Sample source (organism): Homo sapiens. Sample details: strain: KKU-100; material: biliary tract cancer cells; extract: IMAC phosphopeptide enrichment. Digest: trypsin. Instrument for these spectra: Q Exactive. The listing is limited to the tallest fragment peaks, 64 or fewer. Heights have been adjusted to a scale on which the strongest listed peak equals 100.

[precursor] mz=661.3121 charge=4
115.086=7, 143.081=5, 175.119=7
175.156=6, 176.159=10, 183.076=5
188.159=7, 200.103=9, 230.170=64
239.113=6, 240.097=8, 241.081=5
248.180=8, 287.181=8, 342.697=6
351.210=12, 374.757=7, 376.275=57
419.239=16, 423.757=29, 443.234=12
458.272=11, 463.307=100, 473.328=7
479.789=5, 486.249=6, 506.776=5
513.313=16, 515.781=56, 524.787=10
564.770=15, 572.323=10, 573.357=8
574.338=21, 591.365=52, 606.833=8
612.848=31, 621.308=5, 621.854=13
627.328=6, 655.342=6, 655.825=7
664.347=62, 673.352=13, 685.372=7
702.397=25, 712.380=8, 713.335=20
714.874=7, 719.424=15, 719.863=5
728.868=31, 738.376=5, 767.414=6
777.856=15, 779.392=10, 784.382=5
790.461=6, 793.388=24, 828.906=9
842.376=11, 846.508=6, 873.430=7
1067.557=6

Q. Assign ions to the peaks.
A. {"y1 +K(+229.16)": 376.275, "y2 +S": 463.307, "y3 +Q": 591.365, "y4 +Q": 719.424, "y5 +A": 790.461, "b4": 846.508, "b4²⁺": 423.757, "b6²⁺ +S(+79.97)D": 564.770, "b7²⁺ +I": 621.308, "y3-H2O": 573.357, "y3-NH3": 574.338, "y3-H2O²⁺": 287.181, "y4-NH3": 702.397, "y4-H2O²⁺": 351.210, "b5-H3PO4²⁺": 458.272, "b6-H3PO4²⁺": 515.781, "b7-H3PO4²⁺": 572.323, "b8-H3PO4²⁺": 655.825, "b9-H3PO4²⁺": 713.335, "b10-H3PO4²⁺": 777.856, "b11-H3PO4²⁺": 842.376, "int AA-CO": 115.086, "int AA": 143.081, "int AQ": 200.103, "tag ion": 230.170}

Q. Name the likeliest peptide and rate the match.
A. (+229.16)-SK(+229.16)GDS(+79.97)DIS(+79.97)DEEAAQQSK(+229.16) - 98%

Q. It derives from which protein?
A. Zinc finger CCCH domain-containing protein 13 (ZC3H13, Q5T200), residues 1010 to 1026.

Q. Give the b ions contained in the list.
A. b4, b6 and b7.

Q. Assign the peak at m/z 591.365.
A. mz=591.365; ion=y3; description=the last 3 residues (QSK), charge 1+

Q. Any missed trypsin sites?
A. Number missed: 1, directly after K2.